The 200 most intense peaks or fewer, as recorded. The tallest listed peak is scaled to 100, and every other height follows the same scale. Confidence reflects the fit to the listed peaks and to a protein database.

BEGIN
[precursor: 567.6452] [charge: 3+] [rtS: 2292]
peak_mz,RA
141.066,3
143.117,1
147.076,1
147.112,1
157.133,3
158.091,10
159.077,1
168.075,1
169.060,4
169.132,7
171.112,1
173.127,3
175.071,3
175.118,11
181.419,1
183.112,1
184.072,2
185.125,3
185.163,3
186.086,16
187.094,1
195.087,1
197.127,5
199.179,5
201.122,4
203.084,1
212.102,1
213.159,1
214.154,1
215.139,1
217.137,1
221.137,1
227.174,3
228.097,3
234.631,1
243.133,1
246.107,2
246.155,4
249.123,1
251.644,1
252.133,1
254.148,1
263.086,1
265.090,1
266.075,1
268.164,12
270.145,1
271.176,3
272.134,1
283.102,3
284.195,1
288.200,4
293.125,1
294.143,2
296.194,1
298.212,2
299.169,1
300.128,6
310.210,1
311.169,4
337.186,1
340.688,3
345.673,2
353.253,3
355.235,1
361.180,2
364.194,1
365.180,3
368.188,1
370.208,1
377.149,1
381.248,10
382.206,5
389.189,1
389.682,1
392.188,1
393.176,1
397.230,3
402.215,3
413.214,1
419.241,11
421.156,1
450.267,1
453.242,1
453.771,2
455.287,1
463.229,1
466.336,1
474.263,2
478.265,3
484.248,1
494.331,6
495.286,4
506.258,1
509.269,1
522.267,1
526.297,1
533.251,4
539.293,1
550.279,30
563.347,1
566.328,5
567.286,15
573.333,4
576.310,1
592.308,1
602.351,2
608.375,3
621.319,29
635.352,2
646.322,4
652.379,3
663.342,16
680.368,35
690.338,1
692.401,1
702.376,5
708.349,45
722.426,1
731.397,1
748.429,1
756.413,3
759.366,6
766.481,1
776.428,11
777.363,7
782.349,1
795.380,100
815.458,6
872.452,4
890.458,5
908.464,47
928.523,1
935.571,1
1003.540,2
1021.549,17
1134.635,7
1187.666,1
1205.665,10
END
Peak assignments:
mz,ion
175.118,y_1 +R
288.200,y_2 +L
419.241,y_3 +M
550.279,y_4 +M
621.319,y_5 +A
708.349,y_6 +S
795.380,y_7 +S
908.464,y_8 +L
1021.549,y_9 +L
1134.635,y_10 +L
1205.665,y_11 +A
186.086,b_2 +NA
300.128,b_3 +N
680.368,b_7
271.176,y_2-NH3
402.215,y_3-NH3
533.251,y_4-NH3
690.338,y_6-H2O
345.673,y_6-H2O^2
777.363,y_7-H2O
389.189,y_7-H2O^2
389.682,y_7-NH3^2
890.458,y_8-H2O
1003.540,y_9-H2O
1187.666,y_11-H2O
692.401,y_13-H2O^2
168.075,b_2-H2O
169.060,b_2-NH3
283.102,b_3-NH3
663.342,b_7-NH3
776.428,b_8-NH3
158.091,a_2
272.134,a_3
652.379,a_7
141.066,int. SA-H2O
143.117,int. VA-CO
147.076,int. SS-CO
159.077,int. SA
169.132,int. PV-CO
171.112,int. VA
173.127,int. LS-CO
175.071,int. SS
183.112,int. LS-H2O
197.127,int. PV
199.179,int. LL-CO
201.122,int. LS
203.084,int. AM
212.102,int. NP
227.174,int. LL
228.097,int. SSA-H2O
246.107,int. SSA
263.086,int. MM
268.164,int. PVA
284.195,int. VAL
298.212,int. ALL
311.169,int. NPV
377.149,int. SSAM
381.248,int. PVAL
382.206,int. ANPV
421.156,int. SAMM
494.331,int. PVALL
Shortlist:
1) NANPVALLLSSAMMLR, confident
Modified residues: none | Chemical formula: C73H129N21O21S2 | Calculated mass: 1699.9113 Da | Error: +1.4 ppm | Matched intensity: 79% | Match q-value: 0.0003 | Measured neutral mass: 1699.914 Da

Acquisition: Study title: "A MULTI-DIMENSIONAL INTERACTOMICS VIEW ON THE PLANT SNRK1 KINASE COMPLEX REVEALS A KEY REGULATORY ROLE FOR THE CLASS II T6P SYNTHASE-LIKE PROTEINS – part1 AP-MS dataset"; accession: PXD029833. Sample from Arabidopsis thaliana. The proteins had been digested by trypsin.